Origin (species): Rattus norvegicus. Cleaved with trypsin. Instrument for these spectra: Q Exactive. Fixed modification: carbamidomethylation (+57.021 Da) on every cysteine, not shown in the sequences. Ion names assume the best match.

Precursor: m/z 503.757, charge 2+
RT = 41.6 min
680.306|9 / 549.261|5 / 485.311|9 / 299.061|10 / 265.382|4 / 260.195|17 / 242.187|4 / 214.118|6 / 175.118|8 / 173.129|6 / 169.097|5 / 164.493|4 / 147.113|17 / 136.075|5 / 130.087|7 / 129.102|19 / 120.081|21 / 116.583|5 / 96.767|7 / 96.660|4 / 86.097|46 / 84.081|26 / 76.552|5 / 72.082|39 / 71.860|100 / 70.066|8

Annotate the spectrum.
imm L/I 86.097, imm V 72.082, imm K-NH3 84.081, y1-H2O 129.102, y1 147.113, y2 260.195, y5 680.306, y1-NH3 130.087, b2 214.118, y4 549.261, y2-H2O 242.187

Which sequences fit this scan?
VNLMECLK (high, 99%)

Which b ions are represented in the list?
b2.

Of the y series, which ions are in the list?
y1, y2, y4 and y5.